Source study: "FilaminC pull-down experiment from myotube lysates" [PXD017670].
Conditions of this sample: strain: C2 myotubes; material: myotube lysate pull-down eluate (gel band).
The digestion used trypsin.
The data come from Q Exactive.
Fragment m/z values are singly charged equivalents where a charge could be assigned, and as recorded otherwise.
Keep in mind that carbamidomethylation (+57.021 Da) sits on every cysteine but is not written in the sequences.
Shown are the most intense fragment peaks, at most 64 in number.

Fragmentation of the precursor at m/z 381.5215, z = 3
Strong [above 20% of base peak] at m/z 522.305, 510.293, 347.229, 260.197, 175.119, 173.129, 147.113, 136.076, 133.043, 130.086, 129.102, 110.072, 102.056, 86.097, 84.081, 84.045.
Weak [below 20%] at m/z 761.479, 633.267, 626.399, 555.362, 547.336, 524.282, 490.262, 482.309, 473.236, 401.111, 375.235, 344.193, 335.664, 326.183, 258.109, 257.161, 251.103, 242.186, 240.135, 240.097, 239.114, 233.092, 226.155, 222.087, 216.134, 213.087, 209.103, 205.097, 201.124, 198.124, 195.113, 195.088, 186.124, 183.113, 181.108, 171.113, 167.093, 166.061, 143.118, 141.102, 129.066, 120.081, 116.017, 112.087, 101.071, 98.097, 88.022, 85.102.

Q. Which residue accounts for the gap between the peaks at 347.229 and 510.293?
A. Between the peaks lies a gap of 163.064, matching tyrosine (Y), for which the residue mass is 163.063.

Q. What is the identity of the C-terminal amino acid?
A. Lysine [K].

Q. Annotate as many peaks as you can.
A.
84.05: immonium E-H2O
84.08: immonium K-NH3
86.10: immonium L/I
101.07: immonium Q
102.06: immonium E
129.10: y1-H2O
130.09: y1-NH3
133.04: immonium C(cam)
136.08: immonium Y
147.11: y1
198.12: b2-H2O
216.13: b2
242.19: y2-H2O
260.20: y2
326.18: b3-H2O
335.66: y5²⁺
344.19: b3
347.23: y3
473.24: b4
510.29: y4
633.27: b5

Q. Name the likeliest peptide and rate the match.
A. SKQECYSLK, probability 0.99

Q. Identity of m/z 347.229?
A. The identity of the m/z 347.229 peak is y3: the last 3 residues (SLK), charge 1+.

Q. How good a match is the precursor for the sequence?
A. Using the theoretical m/z of 381.5219, one obtains an error of -1.0 ppm.

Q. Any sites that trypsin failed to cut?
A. 1, namely after K2.

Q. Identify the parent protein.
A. Filamin A-interacting protein 1-like (FILIP1L, Q4L180, Homo sapiens), residues 437 to 445 (not unique: other genes encoding it, 1).